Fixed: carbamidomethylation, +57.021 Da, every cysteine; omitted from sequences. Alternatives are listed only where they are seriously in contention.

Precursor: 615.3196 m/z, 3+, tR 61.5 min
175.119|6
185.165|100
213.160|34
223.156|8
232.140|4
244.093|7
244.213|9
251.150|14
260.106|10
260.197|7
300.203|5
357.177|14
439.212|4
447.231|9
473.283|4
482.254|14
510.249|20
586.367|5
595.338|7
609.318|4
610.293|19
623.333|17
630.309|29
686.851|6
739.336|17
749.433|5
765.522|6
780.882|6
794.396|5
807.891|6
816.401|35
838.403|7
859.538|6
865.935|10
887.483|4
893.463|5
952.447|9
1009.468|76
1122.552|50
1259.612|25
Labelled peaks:
* 175.119 = y1
* 185.165 = a2
* 213.160 = b2
* 223.156 = LH-CO internal
* 232.140 = y2
* 251.150 = LH internal
* 260.106 = AGM internal
* 439.212 = GMLH internal
* 447.231 = y4
* 609.318 = prec-H2O³⁺
* 610.293 = y5
* 630.309 = y11²⁺
* 686.851 = y12²⁺
* 739.336 = y6
* 780.882 = y14²⁺
* 807.891 = y15-NH3²⁺
* 816.401 = y15²⁺
* 838.403 = y7
* 865.935 = y16²⁺
* 952.447 = y8
* 1009.468 = y9
* 1122.552 = y10
* 1259.612 = y11
Assignment: IVAGMLHLGNVEYSQGR
How sure: very high, 99%
Bond coverage: 14 of 16 | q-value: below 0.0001 | Source protein: Myosin heavy chain (EHI_110180, C4LU72) | Taxon: Entamoeba histolytica | Measured neutral mass: 1842.937 Da

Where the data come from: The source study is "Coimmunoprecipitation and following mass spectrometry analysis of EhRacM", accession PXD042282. Organism: Entamoeba histolytica HM-1:IMSS. Sample details: strain: HM-1:IMSS; material: trophozoites; genotype: empty vector (pEhEx-HA mock); treatment: DSP crosslinking; medium: BIS medium; extract: anti-HA co-immunoprecipitation eluate. The proteins had been digested by trypsin. MS instrument: Orbitrap Fusion Lumos.